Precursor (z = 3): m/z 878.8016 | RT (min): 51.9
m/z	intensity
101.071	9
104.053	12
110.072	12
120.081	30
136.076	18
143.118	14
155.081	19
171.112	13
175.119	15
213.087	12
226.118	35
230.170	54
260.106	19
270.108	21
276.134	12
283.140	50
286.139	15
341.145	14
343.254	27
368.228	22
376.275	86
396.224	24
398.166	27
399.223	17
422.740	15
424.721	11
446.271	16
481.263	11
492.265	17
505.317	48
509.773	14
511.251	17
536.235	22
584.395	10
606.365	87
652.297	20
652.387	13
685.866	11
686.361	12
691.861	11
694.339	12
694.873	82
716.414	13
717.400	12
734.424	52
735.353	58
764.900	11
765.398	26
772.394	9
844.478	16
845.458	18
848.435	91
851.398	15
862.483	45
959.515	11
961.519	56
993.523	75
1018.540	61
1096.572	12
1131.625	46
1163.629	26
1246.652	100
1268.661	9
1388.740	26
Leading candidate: [+229.1629]-FDNEIIGIDPGAGIMQQTEK[+229.1629] 99%
PTMs: a TMT 6/10/11-plex tag on the N-terminus and a TMT 6/10/11-plex tag on K20 | Molecular formula: C110[13C]8H190N26[15N]2O37S | Theoretical neutral mass: 2633.3776 Da | Precursor mass error: +2.0 ppm | Cleavages seen: 14 of 19 | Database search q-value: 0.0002 | Protein match: Glycine betaine ABC transporter substrate-binding protein (DQK91_03140, A0A6P1ZJF1) | Residues: 134-153 | Species: Oceanidesulfovibrio marinus
Marked peaks: 101.07 -> imm(Q); 104.05 -> imm(M); 120.08 -> imm(F); 143.12 -> int(IG-CO); 155.08 -> int(PG); 171.11 -> int(IG); 213.09 -> int(DP); 226.12 -> int(PGA); 230.17 -> tag ion; 260.11 -> int(MQ); 270.11 -> int(DPG); 283.14 -> int(PGAG); 286.14 -> int(GID); 341.15 -> int(DPGA); 376.28 -> y(1); 396.22 -> int(PGAGI); 399.22 -> int(IGID); 422.74 -> y(5)-H2O++; 492.27 -> b(2); 505.32 -> y(2); 606.37 -> y(3); 685.87 -> y(11)-H2O++; 686.36 -> y(11)-NH3++; 694.87 -> y(11)++; 716.41 -> y(4)-H2O; 717.40 -> y(4)-NH3; 734.42 -> y(4); 735.35 -> b(4); 844.48 -> y(5)-H2O; 845.46 -> y(5)-NH3; 848.44 -> b(5); 862.48 -> y(5); 961.52 -> b(6); 993.52 -> y(6); 1018.54 -> b(7); 1131.63 -> b(8); 1163.63 -> y(8); 1246.65 -> b(9); 1388.74 -> y(11)

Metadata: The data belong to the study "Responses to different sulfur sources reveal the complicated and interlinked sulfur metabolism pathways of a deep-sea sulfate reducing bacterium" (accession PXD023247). organism=Oceanidesulfovibrio marinus. Sample details: run type: fraction series; strain: CS1; material: cells. For digestion, trypsin was used. Instrument = Q Exactive Plus; fragmentation = HCD.